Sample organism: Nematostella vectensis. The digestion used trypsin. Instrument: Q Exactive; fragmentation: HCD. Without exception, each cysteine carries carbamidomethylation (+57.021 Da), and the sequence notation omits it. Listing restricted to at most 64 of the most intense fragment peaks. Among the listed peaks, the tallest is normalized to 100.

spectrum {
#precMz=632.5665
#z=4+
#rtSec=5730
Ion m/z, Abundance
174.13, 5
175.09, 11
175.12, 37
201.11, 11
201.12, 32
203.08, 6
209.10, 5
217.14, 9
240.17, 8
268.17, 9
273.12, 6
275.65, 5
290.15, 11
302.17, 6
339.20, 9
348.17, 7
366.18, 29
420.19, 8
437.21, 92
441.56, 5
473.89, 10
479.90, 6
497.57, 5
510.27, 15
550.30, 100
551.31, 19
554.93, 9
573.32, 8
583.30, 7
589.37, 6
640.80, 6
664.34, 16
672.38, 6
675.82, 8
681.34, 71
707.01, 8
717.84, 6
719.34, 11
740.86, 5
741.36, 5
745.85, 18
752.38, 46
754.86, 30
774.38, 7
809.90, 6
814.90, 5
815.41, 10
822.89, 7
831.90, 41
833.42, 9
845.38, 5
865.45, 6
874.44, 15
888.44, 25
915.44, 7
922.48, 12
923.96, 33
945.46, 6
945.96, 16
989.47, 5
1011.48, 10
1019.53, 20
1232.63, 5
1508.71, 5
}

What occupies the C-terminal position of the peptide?
Arginine, symbol R.

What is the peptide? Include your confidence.
* DLHANIKEEYHSAPGLAMLFDR - 99%

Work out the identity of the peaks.
y(1) (175.12), y(2) (290.15), y(4) (550.30), y(4)++ (275.65), y(5) (681.34), y(6) (752.38), y(7) (865.45), y(8) (922.48), y(9) (1019.53), y(9)++ (510.27), b(3) (366.18), b(4) (437.21), b(6) (664.34), b(11)++ (675.82), b(12)++ (719.34), b(12)+++ (479.90), b(13) (1508.71), b(13)++ (754.86), b(15)++ (831.90), b(15)+++ (554.93), b(16)++ (888.44), b(17)++ (923.96), b(18)++ (989.47), y(2)-NH3 (273.12), y(3)-NH3 (420.19), b(3)-H2O (348.17), b(13)-H2O++ (745.85), b(15)-H2O++ (822.89), b(17)-NH3++ (915.44), a(2) (201.12), int(AM-CO) (175.09), int(AM) (203.08), int(HA) (209.10), int(PGL) (268.17), int(APGL) (339.20)